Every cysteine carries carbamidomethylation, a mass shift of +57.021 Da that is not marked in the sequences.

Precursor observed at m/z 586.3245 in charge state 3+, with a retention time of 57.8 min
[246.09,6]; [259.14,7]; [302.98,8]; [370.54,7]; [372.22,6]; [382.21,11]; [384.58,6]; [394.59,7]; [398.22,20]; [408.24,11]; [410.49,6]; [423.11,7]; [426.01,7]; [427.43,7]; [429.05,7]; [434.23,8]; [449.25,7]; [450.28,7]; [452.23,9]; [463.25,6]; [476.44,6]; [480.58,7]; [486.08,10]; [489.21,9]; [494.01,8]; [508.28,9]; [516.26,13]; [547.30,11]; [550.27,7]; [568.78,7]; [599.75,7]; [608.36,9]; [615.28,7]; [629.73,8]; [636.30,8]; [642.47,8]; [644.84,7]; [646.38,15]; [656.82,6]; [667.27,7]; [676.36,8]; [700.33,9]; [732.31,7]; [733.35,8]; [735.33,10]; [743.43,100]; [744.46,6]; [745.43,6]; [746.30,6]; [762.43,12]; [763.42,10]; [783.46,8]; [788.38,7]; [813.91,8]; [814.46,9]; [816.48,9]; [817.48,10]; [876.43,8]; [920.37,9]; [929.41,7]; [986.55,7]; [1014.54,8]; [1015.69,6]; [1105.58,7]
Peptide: IHFPLATYAPVISAEK
Assignment confidence: highly likely
Modifications: none
Cleavages seen: 7 of 15
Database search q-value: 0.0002
Neutral mass: 1755.952 Da
What each peak is:
743.43,y(7)
398.22,b(3)
646.38,y(6)
762.43,b(7)-18
547.30,y(5)
814.46,y(8)
608.36,b(5)
434.23,y(4)
1014.54,b(9)
463.25,b(8)-18(2+)
372.22,y(7)(2+)

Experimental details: Organism of origin: Homo sapiens. Conditions of this sample: strain: FreeStyle 293-F; material: cells; treatment: biotinylated GCGR agonist; dose: 1 µM; time: 10 min. Enzymatic digestion was performed using trypsin.